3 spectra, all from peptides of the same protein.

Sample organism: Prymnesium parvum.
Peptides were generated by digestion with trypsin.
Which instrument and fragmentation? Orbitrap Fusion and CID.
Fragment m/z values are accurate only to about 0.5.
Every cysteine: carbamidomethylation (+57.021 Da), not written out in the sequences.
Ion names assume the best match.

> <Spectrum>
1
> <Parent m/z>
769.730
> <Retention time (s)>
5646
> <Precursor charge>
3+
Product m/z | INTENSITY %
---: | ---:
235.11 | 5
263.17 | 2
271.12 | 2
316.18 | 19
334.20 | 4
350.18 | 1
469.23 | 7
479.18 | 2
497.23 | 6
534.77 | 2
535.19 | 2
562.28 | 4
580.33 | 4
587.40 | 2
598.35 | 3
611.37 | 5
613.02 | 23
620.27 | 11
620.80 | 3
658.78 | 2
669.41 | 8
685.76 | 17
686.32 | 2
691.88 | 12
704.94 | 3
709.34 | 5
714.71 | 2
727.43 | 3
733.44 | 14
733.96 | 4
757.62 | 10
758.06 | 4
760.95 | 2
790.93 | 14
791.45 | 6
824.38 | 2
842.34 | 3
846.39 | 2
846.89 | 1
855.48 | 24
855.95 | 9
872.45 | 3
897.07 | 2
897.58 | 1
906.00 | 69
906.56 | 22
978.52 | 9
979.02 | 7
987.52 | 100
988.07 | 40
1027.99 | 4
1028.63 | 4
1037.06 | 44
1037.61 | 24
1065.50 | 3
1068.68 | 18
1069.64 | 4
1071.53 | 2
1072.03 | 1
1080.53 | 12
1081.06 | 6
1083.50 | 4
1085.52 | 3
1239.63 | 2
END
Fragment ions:
235.11 b2
316.18 b3-H2O
334.20 b3
497.23 b4
534.77 y10^2
580.33 b5-H2O
587.40 y5
598.35 b5
611.37 b11-H2O^2
613.02 y11^2
620.27 b11^2
691.88 y19^3
704.94 y13^2
727.43 b6
733.44 y14^2
757.62 y7
790.93 y15^2
842.34 b7
855.95 y16^2
872.45 y8
897.07 y17-H2O^2
906.00 y17^2
978.52 y18-H2O^2
987.52 y18^2
1037.06 y19^2
1065.50 b10-H2O
1068.68 y10
1069.64 y10 13C
1080.53 y20^2
1083.50 b10
1239.63 b11
Putative peptide: FSVYTEDGAIRPVDAVLETPK
ID confidence: confident
Competing matches: n/a

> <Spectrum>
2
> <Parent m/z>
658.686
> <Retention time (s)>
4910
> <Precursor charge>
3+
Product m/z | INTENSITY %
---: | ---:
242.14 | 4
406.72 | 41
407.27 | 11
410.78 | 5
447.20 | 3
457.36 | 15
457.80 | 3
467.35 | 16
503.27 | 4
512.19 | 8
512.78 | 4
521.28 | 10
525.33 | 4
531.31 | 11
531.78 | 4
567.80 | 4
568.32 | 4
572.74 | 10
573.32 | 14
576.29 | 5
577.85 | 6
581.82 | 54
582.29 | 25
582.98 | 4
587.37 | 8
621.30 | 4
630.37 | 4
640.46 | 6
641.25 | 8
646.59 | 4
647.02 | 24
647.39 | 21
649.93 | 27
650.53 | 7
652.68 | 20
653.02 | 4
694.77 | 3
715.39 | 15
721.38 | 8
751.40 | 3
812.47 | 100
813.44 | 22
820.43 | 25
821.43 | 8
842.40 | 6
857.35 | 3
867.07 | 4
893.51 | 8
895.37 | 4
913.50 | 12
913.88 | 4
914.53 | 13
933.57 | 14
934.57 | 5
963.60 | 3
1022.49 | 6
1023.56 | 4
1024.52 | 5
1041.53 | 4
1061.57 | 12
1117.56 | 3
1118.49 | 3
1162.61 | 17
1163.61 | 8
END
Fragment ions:
406.72 y8^2
410.78 b7^2
457.36 y9^2
467.35 b8^2
521.28 y10^2
531.31 b9^2
572.74 b10-H2O^2
577.85 y11^2
581.82 b10^2
587.37 y5
621.30 b11-H2O^2
630.37 b11^2
640.46 y6-H2O
641.25 y6-NH3
649.93 b12-H2O^2
652.68 parent-H2O^3
715.39 y7
721.38 b6
751.40 b14^2
812.47 y8
813.44 y8 13C
820.43 b7
821.43 b7 13C
913.50 y9
914.53 y17-H2O^2
933.57 b8
934.57 b8 13C
1024.52 y10-NH3
1041.53 y10
1061.57 b9
1162.61 b10
1163.61 b10 13C
Putative peptide: KNPFYAVIQTPGANNAIR
ID confidence: confident
Competing matches: n/a

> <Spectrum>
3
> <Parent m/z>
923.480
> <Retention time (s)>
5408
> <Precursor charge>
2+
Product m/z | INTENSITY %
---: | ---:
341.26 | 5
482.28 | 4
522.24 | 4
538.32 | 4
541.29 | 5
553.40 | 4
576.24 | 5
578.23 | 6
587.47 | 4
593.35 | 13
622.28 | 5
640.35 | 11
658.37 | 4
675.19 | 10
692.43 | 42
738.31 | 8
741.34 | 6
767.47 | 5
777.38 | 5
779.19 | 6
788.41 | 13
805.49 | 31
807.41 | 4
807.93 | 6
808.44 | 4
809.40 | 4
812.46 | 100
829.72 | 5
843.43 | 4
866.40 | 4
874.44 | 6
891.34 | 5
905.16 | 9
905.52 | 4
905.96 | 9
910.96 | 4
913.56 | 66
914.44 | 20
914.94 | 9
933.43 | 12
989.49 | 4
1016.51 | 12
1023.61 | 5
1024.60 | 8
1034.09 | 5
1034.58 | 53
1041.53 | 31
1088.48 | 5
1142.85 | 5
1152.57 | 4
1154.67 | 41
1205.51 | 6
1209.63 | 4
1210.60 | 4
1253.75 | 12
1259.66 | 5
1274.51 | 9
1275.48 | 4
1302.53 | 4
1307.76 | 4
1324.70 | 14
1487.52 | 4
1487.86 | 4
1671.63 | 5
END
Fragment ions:
522.24 b4
576.24 b5-NH3
587.47 y5
593.35 b5
640.35 y6-H2O
658.37 y6
692.43 b6
777.38 a7
788.41 b7-NH3
805.49 b7
812.46 y8
905.52 a8
913.56 y9
933.43 b8
1016.51 b9-H2O
1023.61 y10-H2O
1024.60 y10-NH3
1034.58 b9
1041.53 y10
1154.67 y11
1253.75 y12
1259.66 b12
1307.76 y13-NH3
1324.70 y13
Putative peptide: NPFYAVIQTPGANNAIR
ID confidence: confident
Competing matches: n/a

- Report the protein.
  Uncharacterized protein (AB1Y20_016722, A0AB34IBW7).

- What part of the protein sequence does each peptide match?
  FSVYTEDGAIRPVDAVLETPK (100-120), KNPFYAVIQTPGANNAIR (215-232), NPFYAVIQTPGANNAIR (216-232).

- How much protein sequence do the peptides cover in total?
  15% (39 of 268 residues).